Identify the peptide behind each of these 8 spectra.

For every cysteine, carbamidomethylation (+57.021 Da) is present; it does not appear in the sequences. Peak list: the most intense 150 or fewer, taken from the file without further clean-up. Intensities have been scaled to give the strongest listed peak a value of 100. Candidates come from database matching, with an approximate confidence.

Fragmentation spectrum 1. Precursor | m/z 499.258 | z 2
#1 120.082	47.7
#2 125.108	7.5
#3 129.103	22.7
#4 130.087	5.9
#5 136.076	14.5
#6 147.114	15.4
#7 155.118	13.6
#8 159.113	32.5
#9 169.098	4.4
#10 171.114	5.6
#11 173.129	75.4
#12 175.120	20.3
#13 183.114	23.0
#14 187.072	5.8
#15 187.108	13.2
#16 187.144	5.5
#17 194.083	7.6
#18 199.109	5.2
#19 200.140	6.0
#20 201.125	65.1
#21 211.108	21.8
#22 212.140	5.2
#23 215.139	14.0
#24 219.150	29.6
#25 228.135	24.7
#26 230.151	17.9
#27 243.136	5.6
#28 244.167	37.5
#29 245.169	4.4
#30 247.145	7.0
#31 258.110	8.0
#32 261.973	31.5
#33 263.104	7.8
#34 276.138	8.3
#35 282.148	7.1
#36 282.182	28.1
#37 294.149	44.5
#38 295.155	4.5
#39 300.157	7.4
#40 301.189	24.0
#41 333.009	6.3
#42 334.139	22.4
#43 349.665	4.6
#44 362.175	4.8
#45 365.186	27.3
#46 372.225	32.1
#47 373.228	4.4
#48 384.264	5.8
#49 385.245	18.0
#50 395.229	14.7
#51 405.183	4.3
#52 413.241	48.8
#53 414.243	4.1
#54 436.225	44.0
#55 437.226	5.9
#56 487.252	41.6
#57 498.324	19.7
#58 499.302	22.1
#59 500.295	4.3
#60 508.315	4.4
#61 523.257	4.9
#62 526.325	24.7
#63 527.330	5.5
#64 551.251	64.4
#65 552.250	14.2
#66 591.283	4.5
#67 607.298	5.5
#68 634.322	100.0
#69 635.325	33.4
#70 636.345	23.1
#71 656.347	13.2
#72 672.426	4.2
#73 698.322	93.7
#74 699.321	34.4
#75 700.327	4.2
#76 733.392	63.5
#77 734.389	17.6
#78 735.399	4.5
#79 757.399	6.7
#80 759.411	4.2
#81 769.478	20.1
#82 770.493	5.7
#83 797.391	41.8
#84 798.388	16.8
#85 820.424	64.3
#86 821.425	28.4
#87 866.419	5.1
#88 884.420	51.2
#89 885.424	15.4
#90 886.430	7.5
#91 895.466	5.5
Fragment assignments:
147.114 → y1 +K
294.149 → y2 +M[Oxidation]
365.186 → y3 +A
436.225 → y4 +A
551.251 → y5 +D
698.322 → y6 +F
349.665 → y6++
797.391 → y7 +V
884.420 → y8 +S
201.125 → b2 +LS
129.103 → y1-H2O
130.087 → y1-NH3
230.151 → y2-CH4SO
276.138 → y2-H2O
301.189 → y3-CH4SO
372.225 → y4-CH4SO
487.252 → y5-CH4SO
634.322 → y6-CH4SO
733.392 → y7-CH4SO
820.424 → y8-CH4SO
866.419 → y8-H2O
183.114 → b2-H2O
282.182 → b3-H2O
173.129 → a2
258.110 → internal DAA
334.139 → internal FDA
362.175 → internal VFD
120.082 → imm. F
295.155 → y2 iso1
373.228 → y4-CH4SO iso1
437.226 → y4 iso1
552.250 → y5 iso1
635.325 → y6-CH4SO iso1
699.321 → y6 iso1
700.327 → y6 iso2
734.389 → y7-CH4SO iso1
735.399 → y7-CH4SO iso2
798.388 → y7 iso1
821.425 → y8-CH4SO iso1
885.424 → y8 iso1
886.430 → y8 iso2
Proposed sequence: LSVFDAAM[Oxidation]K
Match confidence: 0.99
Modifications: oxidation on M8 | Elemental formula: C44H72N10O14S | Precursor neutral mass: 996.501 Da

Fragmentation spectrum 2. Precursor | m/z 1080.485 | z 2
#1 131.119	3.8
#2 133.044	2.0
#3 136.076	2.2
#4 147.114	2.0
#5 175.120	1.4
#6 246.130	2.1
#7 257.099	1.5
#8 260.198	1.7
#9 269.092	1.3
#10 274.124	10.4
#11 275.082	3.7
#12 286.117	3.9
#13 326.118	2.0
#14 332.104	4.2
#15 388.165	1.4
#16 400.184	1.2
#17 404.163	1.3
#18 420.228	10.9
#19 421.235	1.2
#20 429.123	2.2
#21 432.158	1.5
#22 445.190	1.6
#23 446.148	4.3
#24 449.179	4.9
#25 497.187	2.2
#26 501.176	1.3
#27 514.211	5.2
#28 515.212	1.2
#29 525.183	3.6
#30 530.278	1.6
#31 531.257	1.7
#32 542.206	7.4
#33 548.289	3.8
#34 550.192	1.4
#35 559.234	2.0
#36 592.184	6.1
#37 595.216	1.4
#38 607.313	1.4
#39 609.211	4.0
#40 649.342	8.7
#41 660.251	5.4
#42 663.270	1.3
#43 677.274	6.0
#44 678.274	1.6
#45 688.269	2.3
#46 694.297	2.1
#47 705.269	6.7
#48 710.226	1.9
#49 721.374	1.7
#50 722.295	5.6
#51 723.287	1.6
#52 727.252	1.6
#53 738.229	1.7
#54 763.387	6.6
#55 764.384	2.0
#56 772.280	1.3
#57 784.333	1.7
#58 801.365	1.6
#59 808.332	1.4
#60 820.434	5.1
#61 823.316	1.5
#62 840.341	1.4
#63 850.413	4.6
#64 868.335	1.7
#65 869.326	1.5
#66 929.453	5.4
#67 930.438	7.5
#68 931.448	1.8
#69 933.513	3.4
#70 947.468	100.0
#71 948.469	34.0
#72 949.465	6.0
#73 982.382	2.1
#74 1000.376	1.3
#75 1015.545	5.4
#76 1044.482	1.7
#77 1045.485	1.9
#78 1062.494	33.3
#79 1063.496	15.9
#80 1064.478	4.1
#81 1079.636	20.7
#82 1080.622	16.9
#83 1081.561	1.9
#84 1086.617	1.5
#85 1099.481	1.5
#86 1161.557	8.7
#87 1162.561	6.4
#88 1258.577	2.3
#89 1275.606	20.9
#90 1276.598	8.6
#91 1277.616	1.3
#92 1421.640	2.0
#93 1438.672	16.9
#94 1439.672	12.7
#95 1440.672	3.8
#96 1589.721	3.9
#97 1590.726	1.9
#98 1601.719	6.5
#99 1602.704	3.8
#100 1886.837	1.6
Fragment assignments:
147.114 → y1 +K
260.198 → y2 +L
420.228 → y3 +C
548.289 → y4 +Q
649.342 → y5 +T
763.387 → y6 +N
850.413 → y7 +S
947.468 → y8 +P
1062.494 → y9 +D
1161.557 → y10 +V
1275.606 → y11 +N
1438.672 → y12 +Y
1601.719 → y13 +Y
801.365 → y13++
1886.837 → y16 +NGN
274.124 → b2 +IC
388.165 → b3 +N
445.190 → b4 +G
559.234 → b5 +N
722.295 → b6 +Y
530.278 → y4-H2O
531.257 → y4-NH3
929.453 → y8-H2O
930.438 → y8-NH3
1044.482 → y9-H2O
1045.485 → y9-NH3
1258.577 → y11-NH3
1421.640 → y12-NH3
542.206 → b5-NH3
705.269 → b6-NH3
868.335 → b7-NH3
982.382 → b8-NH3
246.130 → a2
694.297 → a6
275.082 → internal CN
286.117 → internal NGN
332.104 → internal CNG
400.184 → internal PSNT
446.148 → internal CNGN
449.179 → internal NGNY
133.044 → imm. C(cam)
136.076 → imm. Y
421.235 → y3 iso1
764.384 → y6 iso1
931.448 → y8-NH3 iso1
948.469 → y8 iso1
949.465 → y8 iso2
1063.496 → y9 iso1
1162.561 → y10 iso1
1439.672 → y12 iso1
1440.672 → y12 iso2
Proposed sequence: ICNGNYYNVDPSNTQCLK
Match confidence: 0.99
Modifications: only the fixed ones | Elemental formula: C90H138N26O32S2 | Precursor neutral mass: 2158.955 Da

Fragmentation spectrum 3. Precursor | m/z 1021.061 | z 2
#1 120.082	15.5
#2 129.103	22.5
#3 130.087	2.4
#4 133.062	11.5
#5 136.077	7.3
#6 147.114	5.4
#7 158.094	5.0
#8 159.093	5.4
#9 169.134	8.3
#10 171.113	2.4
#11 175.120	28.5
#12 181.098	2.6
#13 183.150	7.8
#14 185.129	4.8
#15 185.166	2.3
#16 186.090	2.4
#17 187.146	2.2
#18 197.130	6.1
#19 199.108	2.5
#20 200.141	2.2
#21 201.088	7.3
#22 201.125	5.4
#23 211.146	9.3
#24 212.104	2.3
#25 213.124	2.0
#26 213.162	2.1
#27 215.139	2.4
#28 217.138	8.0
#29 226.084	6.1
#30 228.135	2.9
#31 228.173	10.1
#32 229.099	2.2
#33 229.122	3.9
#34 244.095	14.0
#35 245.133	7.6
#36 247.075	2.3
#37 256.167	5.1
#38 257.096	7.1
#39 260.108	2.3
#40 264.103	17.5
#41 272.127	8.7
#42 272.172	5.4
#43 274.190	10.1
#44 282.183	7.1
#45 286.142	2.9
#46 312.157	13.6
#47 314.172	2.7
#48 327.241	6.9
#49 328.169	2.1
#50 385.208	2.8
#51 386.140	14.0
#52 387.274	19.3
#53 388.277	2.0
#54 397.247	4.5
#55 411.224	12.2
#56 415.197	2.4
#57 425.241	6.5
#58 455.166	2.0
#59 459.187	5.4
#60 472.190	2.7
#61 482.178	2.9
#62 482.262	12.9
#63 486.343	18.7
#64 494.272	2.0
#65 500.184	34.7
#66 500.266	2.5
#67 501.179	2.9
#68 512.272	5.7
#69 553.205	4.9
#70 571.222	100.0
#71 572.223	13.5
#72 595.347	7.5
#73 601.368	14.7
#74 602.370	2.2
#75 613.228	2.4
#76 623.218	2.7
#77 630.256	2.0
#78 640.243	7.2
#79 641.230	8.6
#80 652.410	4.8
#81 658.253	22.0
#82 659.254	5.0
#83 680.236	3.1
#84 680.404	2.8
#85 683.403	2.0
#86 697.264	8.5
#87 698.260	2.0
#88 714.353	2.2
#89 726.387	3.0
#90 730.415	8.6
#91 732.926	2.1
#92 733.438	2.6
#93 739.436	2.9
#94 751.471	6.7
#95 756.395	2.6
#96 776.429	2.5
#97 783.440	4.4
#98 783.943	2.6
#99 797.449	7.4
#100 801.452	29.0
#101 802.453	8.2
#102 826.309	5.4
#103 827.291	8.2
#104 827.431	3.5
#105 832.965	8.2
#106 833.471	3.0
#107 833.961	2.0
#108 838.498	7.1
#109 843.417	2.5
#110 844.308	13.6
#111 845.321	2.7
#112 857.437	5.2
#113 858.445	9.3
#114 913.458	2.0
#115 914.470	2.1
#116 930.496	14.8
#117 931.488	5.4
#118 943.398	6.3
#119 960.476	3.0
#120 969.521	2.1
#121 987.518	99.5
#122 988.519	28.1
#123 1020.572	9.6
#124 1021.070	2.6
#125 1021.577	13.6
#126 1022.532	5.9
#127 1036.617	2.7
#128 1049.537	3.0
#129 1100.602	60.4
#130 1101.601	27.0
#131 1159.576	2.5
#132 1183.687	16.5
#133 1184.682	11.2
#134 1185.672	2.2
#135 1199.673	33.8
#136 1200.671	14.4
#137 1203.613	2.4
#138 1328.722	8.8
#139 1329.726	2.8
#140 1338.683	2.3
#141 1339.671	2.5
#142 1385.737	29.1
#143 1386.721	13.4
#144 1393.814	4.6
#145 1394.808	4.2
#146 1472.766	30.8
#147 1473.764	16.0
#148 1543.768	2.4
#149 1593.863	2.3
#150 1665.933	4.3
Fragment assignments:
133.062 → y1 +N
264.103 → y2 +M
858.445 → y8
1203.613 → y11 +PTF
228.173 → b2 +VK
327.241 → b3 +V
751.471 → b7
838.498 → b8 +S
1036.617 → b10 +PT
1183.687 → b11 +F
1393.814 → b13 +PL
732.926 → b14++ +A
797.449 → b15++ +E
832.965 → b16++ +A
247.075 → y2-NH3
987.518 → y9-H2O
1385.737 → y13-H2O
1386.721 → y13-NH3
211.146 → b2-NH3
120.082 → imm. F
833.471 → b16++ iso1
988.519 → y9-H2O iso1
1184.682 → b11 iso1
1394.808 → b13 iso1
Proposed sequence: VKVPVDISPTFPLAEALMN
Match confidence: 0.99
Modifications: none | Elemental formula: C94H153N21O27S | Precursor neutral mass: 2040.107 Da

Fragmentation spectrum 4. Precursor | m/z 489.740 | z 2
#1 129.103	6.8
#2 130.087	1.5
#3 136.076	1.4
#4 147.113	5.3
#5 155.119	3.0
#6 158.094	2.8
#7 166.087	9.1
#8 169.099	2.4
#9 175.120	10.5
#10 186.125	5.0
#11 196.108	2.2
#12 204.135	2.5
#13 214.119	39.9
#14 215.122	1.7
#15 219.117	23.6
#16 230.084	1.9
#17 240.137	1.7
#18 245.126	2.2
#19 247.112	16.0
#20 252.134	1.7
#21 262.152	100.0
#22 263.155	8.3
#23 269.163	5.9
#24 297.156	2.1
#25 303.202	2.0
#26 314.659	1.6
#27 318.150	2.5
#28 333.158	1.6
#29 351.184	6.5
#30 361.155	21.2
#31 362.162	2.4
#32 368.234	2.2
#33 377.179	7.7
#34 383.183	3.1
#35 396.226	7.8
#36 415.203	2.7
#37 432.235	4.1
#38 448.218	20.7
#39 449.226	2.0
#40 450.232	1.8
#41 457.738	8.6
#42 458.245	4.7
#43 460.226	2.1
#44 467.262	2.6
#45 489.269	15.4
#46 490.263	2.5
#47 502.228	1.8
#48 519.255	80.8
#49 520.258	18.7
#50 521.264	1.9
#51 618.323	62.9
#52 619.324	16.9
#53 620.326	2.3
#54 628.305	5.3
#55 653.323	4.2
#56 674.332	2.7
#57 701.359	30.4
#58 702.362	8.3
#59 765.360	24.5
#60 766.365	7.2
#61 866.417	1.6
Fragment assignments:
175.120 → y1 +R
262.152 → y2 +S
377.179 → y3 +D
448.218 → y4 +A
519.255 → y5 +A
618.323 → y6 +V
765.360 → y7 +M[Oxidation]
383.183 → y7++
214.119 → b3 +GGV
361.155 → b4 +M[Oxidation]
460.226 → b5 +V
158.094 → y1-NH3
245.126 → y2-NH3
502.228 → y5-NH3
701.359 → y7-CH4SO
351.184 → y7-CH4SO++
196.108 → b3-H2O
297.156 → b4-CH4SO
396.226 → b5-CH4SO
467.262 → b6-CH4SO
653.323 → b8-CH4SO
186.125 → a3
333.158 → a4
457.738 → precursor-CH4SO++
219.117 → internal VM[Oxidation]-CO
247.112 → internal VM[Oxidation]
318.150 → internal M[Oxidation]VA
215.122 → b3 iso1
263.155 → y2 iso1
362.162 → b4 iso1
520.258 → y5 iso1
521.264 → y5 iso2
619.324 → y6 iso1
620.326 → y6 iso2
702.362 → y7-CH4SO iso1
766.365 → y7 iso1
Proposed sequence: GGVM[Oxidation]VAADSR
Match confidence: 0.99
Modifications: oxidation on M4 | Elemental formula: C38H67N13O15S | Precursor neutral mass: 977.465 Da

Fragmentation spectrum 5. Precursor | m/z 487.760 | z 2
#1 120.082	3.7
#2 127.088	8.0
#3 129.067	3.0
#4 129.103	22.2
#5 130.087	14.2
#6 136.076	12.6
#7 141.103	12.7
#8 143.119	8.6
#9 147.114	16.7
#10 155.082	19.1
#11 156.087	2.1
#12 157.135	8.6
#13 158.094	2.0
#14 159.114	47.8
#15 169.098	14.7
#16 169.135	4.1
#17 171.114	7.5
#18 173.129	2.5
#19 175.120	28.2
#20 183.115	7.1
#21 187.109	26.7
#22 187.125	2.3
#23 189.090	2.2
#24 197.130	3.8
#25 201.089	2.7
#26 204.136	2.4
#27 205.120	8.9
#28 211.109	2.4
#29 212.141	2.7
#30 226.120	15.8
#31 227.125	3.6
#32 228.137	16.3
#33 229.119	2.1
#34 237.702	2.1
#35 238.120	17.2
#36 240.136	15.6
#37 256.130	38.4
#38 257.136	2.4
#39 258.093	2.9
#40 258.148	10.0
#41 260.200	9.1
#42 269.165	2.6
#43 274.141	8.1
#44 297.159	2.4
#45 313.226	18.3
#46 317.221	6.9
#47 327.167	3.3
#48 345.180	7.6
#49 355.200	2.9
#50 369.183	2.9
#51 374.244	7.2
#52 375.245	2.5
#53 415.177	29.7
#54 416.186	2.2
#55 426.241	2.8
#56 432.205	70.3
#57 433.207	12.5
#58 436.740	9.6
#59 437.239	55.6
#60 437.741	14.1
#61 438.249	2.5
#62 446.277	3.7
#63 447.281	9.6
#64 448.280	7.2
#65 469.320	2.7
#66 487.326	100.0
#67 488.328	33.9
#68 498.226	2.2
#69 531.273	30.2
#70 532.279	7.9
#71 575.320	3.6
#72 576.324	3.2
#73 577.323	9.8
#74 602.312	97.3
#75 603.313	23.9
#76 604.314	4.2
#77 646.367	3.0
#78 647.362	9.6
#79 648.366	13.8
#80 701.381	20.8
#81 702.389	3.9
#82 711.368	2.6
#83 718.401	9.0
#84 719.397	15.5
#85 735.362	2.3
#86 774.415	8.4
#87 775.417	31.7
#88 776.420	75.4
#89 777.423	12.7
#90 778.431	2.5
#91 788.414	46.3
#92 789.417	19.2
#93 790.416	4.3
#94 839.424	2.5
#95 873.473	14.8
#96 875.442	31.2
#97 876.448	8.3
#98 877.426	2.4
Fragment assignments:
175.120 → y1 +R
432.205 → y3 +PC
531.273 → y4 +V
602.312 → y5 +A
701.381 → y6 +V
788.414 → y7 +S
875.442 → y8 +S
187.109 → b2 +VS
274.141 → b3 +S
158.094 → y1-NH3
415.177 → y3-NH3
169.098 → b2-H2O
256.130 → b3-H2O
355.200 → b4-H2O
426.241 → b5-H2O
159.114 → a2
143.119 → internal VA-CO
169.135 → internal VP-CO
171.114 → internal VA
197.130 → internal VP
240.136 → internal SVA-H2O
258.093 → internal PC
258.148 → internal SVA
345.180 → internal SSVA
257.136 → b3-H2O iso1
433.207 → y3 iso1
532.279 → y4 iso1
603.313 → y5 iso1
604.314 → y5 iso2
702.389 → y6 iso1
789.417 → y7 iso1
790.416 → y7 iso2
876.448 → y8 iso1
Proposed sequence: VSSVAVPCR
Match confidence: 0.99
Modifications: only the fixed ones | Elemental formula: C40H71N13O13S | Precursor neutral mass: 973.505 Da

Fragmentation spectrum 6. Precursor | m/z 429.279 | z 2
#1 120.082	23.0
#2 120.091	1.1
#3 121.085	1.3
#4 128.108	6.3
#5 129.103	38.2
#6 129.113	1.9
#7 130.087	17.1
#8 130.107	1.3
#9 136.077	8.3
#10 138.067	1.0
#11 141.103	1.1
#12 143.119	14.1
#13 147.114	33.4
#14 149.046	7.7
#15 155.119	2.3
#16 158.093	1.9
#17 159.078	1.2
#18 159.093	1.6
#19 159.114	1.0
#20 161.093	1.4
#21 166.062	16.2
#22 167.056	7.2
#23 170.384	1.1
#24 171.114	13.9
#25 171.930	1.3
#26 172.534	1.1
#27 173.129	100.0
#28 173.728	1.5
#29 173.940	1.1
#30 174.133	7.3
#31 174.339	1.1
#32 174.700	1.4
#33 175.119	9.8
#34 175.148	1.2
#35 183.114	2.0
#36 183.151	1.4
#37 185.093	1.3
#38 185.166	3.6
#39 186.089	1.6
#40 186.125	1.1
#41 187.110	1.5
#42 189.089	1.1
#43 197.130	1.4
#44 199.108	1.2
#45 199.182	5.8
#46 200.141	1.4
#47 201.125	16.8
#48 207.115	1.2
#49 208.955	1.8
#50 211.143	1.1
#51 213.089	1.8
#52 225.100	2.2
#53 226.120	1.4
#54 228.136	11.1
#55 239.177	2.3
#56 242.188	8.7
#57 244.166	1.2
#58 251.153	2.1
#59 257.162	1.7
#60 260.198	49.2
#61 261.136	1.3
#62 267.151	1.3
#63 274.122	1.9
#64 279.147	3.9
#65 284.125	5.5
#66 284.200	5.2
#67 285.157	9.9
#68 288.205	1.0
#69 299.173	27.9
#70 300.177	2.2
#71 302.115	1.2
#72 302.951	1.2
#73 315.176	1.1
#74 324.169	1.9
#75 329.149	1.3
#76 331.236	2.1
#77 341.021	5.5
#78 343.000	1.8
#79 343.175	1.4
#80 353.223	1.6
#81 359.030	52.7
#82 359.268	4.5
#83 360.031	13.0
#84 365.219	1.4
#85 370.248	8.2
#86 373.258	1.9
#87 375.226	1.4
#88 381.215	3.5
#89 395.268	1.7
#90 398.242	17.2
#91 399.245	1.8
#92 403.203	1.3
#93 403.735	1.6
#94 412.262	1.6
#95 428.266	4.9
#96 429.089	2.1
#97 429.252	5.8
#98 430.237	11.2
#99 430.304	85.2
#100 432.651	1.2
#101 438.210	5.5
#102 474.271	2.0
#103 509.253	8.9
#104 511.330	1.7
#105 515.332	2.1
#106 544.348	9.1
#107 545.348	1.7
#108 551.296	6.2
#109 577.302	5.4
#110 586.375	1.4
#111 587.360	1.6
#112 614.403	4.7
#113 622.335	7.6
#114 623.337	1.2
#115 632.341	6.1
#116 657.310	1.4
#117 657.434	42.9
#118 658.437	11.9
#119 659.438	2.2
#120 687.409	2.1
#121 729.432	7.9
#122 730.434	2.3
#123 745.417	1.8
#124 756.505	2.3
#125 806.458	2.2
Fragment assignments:
147.114 → y1 +K
260.198 → y2 +I
359.268 → y3 +V
544.348 → y5 +NA
657.434 → y6 +L
756.505 → y7 +V
201.125 → b2 +TV
129.103 → y1-H2O
130.087 → y1-NH3
242.188 → y2-H2O
183.114 → b2-H2O
173.129 → a2
284.200 → internal AVI
285.157 → internal NAV
299.173 → internal LNA
398.242 → internal VLNA
130.107 → y1-H2O iso1
174.133 → a2 iso1
300.177 → internal LNA iso1
399.245 → internal VLNA iso1
545.348 → y5 iso1
658.437 → y6 iso1
659.438 → y6 iso2
Proposed sequence: TVLNAVIK
Match confidence: 0.98
Modifications: none | Elemental formula: C39H72N10O11 | Precursor neutral mass: 856.543 Da

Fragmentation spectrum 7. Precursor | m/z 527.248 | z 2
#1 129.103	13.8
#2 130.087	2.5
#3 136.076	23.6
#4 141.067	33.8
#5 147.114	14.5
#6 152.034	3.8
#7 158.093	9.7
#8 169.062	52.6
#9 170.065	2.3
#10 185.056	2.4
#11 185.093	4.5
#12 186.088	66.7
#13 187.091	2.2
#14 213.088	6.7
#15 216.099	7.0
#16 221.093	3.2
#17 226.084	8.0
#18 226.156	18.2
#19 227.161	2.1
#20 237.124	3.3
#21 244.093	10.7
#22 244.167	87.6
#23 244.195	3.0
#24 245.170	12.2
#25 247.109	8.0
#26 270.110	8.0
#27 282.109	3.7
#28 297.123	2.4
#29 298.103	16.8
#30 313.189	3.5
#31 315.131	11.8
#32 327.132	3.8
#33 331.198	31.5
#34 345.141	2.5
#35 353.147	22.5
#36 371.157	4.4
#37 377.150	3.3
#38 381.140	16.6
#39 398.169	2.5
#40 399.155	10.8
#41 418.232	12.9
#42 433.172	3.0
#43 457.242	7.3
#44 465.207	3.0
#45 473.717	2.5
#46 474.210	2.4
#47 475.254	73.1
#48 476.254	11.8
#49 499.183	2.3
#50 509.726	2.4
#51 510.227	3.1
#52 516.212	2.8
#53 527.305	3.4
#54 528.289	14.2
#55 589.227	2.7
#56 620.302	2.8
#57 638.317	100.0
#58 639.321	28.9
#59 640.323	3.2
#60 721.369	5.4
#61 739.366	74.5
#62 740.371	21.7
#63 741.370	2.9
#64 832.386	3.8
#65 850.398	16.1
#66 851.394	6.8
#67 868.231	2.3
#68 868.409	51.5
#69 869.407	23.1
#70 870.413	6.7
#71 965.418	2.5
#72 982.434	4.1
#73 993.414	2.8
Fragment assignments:
147.114 → y1 +K
244.167 → y2 +P
331.198 → y3 +S
418.232 → y4 +S
475.254 → y5 +G
638.317 → y6 +Y
739.366 → y7 +T
868.409 → y8 +E
186.088 → b2 +AN
315.131 → b3 +E
129.103 → y1-H2O
130.087 → y1-NH3
226.156 → y2-H2O
313.189 → y3-H2O
457.242 → y5-H2O
620.302 → y6-H2O
850.398 → y8-H2O
965.418 → y9-NH3
169.062 → b2-NH3
297.123 → b3-H2O
298.103 → b3-NH3
398.169 → b4-H2O
399.155 → b4-NH3
158.093 → a2
185.093 → internal SP
216.099 → internal NE-CO
221.093 → internal YG
226.084 → internal NE-H2O
244.093 → internal NE
327.132 → internal NET-H2O
345.141 → internal NET
136.076 → imm. Y
170.065 → b2-NH3 iso1
187.091 → b2 iso1
227.161 → y2-H2O iso1
245.170 → y2 iso1
476.254 → y5 iso1
639.321 → y6 iso1
640.323 → y6 iso2
740.371 → y7 iso1
741.370 → y7 iso2
851.394 → y8-H2O iso1
869.407 → y8 iso1
870.413 → y8 iso2
Proposed sequence: ANETYGSSPK
Match confidence: 0.99
Modifications: none | Elemental formula: C44H68N12O18 | Precursor neutral mass: 1052.481 Da

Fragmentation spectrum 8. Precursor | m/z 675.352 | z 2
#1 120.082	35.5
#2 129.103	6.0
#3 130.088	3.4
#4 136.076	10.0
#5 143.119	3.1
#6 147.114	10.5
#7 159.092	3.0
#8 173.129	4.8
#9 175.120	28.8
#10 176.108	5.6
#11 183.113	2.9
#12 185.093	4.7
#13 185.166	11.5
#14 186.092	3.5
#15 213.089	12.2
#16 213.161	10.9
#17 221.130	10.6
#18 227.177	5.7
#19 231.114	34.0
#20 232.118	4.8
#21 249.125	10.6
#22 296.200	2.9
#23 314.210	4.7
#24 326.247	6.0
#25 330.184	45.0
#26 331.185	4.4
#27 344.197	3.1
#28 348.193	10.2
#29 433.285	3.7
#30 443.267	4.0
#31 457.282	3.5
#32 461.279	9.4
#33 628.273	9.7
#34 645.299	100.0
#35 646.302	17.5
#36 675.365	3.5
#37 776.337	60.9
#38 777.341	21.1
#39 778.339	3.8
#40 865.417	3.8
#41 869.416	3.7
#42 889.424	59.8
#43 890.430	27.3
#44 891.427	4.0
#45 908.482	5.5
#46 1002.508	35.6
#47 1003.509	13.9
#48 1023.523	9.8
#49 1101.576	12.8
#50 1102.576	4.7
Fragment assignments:
175.120 → y1 +R
645.299 → y6
776.337 → y7 +M
889.424 → y8 +L
1002.508 → y9 +L
1101.576 → y10 +V
249.125 → b2 +FT
348.193 → b3 +V
461.279 → b4 +L
628.273 → y6-NH3
231.114 → b2-H2O
330.184 → b3-H2O
443.267 → b4-H2O
221.130 → a2
433.285 → a4
185.166 → internal VL-CO
213.161 → internal VL
227.177 → internal LL
296.200 → internal TVL-H2O
314.210 → internal TVL
326.247 → internal VLL
120.082 → imm. F
232.118 → b2-H2O iso1
331.185 → b3-H2O iso1
646.302 → y6 iso1
777.341 → y7 iso1
778.339 → y7 iso2
890.430 → y8 iso1
891.427 → y8 iso2
1003.509 → y9 iso1
1102.576 → y10 iso1
Proposed sequence: FTVLLMPNGSDR
Match confidence: 0.99
Modifications: none | Elemental formula: C59H96N16O18S | Precursor neutral mass: 1348.689 Da

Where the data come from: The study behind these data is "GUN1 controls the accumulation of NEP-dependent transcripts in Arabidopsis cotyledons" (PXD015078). The sample derives from Arabidopsis thaliana. Enzymatic digestion was performed using trypsin. The mass spectrometer was Q Exactive.